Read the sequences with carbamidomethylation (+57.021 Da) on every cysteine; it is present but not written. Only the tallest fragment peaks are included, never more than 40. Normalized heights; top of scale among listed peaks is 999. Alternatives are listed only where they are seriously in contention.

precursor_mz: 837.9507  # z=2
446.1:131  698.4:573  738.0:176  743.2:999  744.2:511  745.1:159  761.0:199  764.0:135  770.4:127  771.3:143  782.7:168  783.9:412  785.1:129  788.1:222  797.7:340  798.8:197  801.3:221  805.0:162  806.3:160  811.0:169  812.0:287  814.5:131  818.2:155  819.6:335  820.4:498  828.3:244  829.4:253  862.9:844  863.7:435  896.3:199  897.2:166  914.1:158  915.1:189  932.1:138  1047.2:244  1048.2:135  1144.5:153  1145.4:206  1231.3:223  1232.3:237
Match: GTGEVSSNSLPSLSLVK
Probability correct: 0.90
Mods: none
Molecular formula: C71H123N19O27
Precursor error: +1.9 ppm
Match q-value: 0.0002
Stretches of unproven order: G1-V5, S7-L10, P11-L13, S14-K17
Labelled peaks:
mz,ion
743.2,y7
744.2,y7 isotope
1231.3,y12
915.1,b10-NH3
914.1,b10-H2O
1144.5,y11
932.1,b10
446.1,y4

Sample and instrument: Enzyme: trypsin. MS/MS fragmentation: CID. Fragment tolerance: 0.5 m/z.